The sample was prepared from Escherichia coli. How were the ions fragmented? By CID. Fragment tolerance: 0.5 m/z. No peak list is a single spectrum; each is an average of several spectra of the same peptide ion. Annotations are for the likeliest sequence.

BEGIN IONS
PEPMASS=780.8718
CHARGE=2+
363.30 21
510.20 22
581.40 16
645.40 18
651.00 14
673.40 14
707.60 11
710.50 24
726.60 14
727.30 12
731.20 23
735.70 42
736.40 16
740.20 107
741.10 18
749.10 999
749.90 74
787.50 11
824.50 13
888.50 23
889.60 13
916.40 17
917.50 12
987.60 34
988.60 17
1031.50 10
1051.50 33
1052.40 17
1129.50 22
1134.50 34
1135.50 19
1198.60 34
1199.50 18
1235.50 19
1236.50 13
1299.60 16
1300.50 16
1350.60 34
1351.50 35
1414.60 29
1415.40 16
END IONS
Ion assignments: [(363.30, "y3"), (510.20, "y4"), (888.50, "b7"), (889.60, "b7 M+1"), (1051.50, "b8"), (1052.40, "b8 M+1"), (1198.60, "b9"), (1199.50, "b9 M+1"), (1299.60, "b10"), (1300.50, "b10 M+1"), (1414.60, "b11"), (1415.40, "b11 M+1")]
Peptide: M[Oxidation]IIRDENYFTDK
Match confidence: 90%
Elemental formula: C68H105N17O23S; Calculated monoisotopic mass: 1559.7290 Da